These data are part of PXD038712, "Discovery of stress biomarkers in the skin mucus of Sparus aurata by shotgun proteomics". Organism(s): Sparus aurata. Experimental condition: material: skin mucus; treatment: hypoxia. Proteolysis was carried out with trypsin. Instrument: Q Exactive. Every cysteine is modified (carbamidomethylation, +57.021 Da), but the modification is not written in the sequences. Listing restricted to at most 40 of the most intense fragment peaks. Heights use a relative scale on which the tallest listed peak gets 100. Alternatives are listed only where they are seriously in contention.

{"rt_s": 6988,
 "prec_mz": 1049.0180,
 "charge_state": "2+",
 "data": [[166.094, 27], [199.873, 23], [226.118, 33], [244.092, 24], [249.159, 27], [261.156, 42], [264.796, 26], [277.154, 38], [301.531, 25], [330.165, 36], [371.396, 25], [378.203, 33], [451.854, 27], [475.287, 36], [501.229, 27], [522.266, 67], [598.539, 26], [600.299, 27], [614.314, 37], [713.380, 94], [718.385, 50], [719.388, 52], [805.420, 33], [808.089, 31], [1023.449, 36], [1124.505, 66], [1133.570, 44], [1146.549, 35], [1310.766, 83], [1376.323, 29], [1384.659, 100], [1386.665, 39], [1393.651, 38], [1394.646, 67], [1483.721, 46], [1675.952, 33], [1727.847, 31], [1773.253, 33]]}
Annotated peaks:
- 475.29: y5
- 1023.45: y9
- 1124.51: y10
- 1384.66: y12
- 1483.72: y13
- 501.23: b4
- 614.31: b5
- 713.38: b6
- 226.12: b2-NH3
- 244.09: internal DGA
Putative IDs:
1) NKEELVFLTWCSDGASIK (confidence 0.90)
Calculated monoisotopic mass: 2096.0248 Da | Backbone bonds with an ion: 6 of 17 | From protein: Cofilin-1-like (LOC115596464, A0A671YQQ7) | Location: 90-107 | Organism: Sparus aurata | Precursor neutral mass: 2096.021 Da | Residues the ladder does not order: N1-E4, F7-L8, W10-D13, G14-K18